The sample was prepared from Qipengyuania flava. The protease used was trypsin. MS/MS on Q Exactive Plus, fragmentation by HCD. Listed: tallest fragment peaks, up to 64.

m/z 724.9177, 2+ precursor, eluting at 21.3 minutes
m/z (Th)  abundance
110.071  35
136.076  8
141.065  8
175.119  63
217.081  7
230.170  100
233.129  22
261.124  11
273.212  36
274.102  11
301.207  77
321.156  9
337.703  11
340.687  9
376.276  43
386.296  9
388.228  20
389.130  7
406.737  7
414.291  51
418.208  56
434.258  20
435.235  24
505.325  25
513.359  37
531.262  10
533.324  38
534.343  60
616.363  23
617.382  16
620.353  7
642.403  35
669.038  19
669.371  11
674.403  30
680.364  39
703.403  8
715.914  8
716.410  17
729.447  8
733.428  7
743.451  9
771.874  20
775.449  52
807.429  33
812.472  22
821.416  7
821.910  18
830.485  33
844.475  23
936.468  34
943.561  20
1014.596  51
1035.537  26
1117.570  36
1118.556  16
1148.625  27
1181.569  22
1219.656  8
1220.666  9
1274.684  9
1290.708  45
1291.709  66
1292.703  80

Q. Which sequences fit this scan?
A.
1. [+229.1629]-ALVETSLAPYR (prob. 0.99)

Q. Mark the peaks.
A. y1 +R = 175.119, y3 +PY = 435.235, y7 = 807.429, y8 +E = 936.468, y9 +V = 1035.537, y10 +L = 1148.625, b1 +[+229.1629]-A = 301.207, b2 +L = 414.291, b3 +V = 513.359, b4 +E = 642.403, b5 +T = 743.451, b6 +S = 830.485, b7 +L = 943.561, b8 +A = 1014.596, y2-NH3 = 321.156, y3-NH3 = 418.208, b6-H2O = 812.472, a1 = 273.212, a2 = 386.296, precursor-H2O^2 = 715.914, precursor-NH3^2 = 716.410, internal PY-CO = 233.129, internal PY = 261.124, Imm-Y = 136.076, tag ion = 230.170

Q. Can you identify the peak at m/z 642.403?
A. The ion at m/z 642.403 is b4, corresponding to the first 4 residues (ALVE), charge 1+.

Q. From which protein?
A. histidine kinase (D0Y83_01205, A0A5P6N7P9), residues 288 to 298; number of other genes with the same peptide: 1.

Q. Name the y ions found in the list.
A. y1, y3, y7, y8, y9 and y10.

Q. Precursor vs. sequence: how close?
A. Calculated m/z: 724.9192; error: -2.0 ppm.